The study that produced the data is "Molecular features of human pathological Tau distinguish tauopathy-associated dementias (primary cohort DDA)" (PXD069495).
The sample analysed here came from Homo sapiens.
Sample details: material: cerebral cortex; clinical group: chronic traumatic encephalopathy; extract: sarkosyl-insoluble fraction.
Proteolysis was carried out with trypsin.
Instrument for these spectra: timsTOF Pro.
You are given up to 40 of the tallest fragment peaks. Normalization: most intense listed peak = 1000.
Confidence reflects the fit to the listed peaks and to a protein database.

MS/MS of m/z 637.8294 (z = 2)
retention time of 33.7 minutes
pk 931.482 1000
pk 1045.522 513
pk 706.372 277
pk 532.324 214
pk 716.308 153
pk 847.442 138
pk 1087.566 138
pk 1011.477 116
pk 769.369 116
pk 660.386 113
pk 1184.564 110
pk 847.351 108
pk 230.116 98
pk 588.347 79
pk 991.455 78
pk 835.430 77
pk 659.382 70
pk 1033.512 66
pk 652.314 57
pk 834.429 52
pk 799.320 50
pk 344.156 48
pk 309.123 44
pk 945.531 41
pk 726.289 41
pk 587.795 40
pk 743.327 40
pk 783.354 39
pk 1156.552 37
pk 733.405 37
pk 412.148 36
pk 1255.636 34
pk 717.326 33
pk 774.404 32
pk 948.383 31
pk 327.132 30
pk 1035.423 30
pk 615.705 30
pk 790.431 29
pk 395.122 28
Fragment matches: 532.324 y4 | 706.372 y5 | 834.429 y6 | 931.482 y7 | 1045.522 y8 | 230.116 b2 | 344.156 b3 | 1156.552 y9-NH3 | 327.132 b3-NH3 | 726.289 b6-NH3
First choice: TQNPQC(+71.04)PIFR [90%]
Elemental formula: C55H87N17O16S; Theoretical neutral mass: 1273.6237 Da; Bond coverage: 5 of 9; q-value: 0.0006; Protein: P2X purinoceptor 7 (P2RX7, Q99572)